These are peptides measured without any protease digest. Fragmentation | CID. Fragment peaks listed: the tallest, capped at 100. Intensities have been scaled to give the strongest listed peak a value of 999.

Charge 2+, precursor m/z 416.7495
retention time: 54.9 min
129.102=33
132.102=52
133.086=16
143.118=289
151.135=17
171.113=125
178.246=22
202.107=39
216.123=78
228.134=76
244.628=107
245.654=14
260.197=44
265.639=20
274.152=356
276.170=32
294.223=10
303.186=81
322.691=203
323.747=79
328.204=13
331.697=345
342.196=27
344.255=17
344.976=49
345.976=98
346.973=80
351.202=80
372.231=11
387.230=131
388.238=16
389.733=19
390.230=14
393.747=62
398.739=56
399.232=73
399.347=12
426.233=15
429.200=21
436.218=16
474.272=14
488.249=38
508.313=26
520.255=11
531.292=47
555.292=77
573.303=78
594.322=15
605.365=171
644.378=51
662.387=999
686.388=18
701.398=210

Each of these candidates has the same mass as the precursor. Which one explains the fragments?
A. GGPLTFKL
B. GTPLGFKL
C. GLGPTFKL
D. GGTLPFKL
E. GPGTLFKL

C; GLGPTFKL. Tally of matched b and y ions: 8 for A, 7 for B, 14 for C, 7 for D and 7 for E.

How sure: firm
Assignments: 132.102 = y(1)+; 260.197 = y(2)+; 508.313 = y(4)+; 605.365 = y(5)+; 303.186 = y(5)++; 662.387 = y(6)+; 331.697 = y(6)++; 388.238 = y(7)++; 171.113 = b(2)+; 228.134 = b(3)+; 426.233 = b(5)+; 573.303 = b(6)+; 701.398 = b(7)+; 351.202 = b(7)++; 245.654 = y(4)-H2O++; 644.378 = y(6)-H2O+; 322.691 = y(6)-H2O++; 555.292 = b(6)-H2O+; 342.196 = b(7)-H2O++; 143.118 = a(2)+; 276.170 = FK internal; 474.272 = PTFK internal